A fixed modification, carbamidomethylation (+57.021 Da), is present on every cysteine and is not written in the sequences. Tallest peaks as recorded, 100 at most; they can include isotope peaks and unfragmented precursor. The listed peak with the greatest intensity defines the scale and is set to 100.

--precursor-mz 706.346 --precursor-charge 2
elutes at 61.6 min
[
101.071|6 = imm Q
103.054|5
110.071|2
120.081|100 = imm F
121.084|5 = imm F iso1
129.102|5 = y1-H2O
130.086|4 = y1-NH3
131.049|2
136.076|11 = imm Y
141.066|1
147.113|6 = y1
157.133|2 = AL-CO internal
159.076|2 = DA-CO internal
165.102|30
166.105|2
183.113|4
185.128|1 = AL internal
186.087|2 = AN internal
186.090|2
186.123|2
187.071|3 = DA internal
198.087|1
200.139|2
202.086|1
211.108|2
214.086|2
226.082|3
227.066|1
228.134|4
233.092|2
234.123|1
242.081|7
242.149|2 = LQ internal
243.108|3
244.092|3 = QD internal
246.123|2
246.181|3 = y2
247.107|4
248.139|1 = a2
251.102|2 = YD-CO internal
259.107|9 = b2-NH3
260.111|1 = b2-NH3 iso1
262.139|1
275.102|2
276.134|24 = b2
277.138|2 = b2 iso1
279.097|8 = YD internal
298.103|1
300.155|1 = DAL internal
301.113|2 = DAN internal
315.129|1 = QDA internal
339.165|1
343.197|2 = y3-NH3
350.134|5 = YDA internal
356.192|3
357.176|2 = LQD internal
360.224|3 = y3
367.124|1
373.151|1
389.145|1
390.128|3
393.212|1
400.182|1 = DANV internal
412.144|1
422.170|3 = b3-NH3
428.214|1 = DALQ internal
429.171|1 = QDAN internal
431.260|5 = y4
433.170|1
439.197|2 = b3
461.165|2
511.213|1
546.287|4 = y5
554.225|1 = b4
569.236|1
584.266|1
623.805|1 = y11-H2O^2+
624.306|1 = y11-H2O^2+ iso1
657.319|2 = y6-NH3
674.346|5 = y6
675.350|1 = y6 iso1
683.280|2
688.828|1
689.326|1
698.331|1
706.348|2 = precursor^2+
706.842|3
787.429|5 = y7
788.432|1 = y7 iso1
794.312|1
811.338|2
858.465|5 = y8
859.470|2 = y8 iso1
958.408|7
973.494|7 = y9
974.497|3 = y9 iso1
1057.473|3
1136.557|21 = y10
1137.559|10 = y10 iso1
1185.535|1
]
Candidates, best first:
1. FQYDALQDANVK, probability 99%
Formula: C63H94N16O21; Monoisotopic mass: 1410.6779 Da; Share of listed intensity explained: 70%; Cleavages seen: 10 of 11; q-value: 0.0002; Neutral mass: 1410.677 Da; Order not shown by the fragments: F1-Q2

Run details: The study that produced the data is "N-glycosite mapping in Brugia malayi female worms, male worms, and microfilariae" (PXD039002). The biological material was derived from Brugia malayi. Experimental condition: material: microfilariae; time: microfilariae; treatment: PNGase F deglycosylation in 18O water; extract: total tryptic peptides (no enrichment). enzyme=trypsin. Which instrument and fragmentation? Q Exactive and HCD.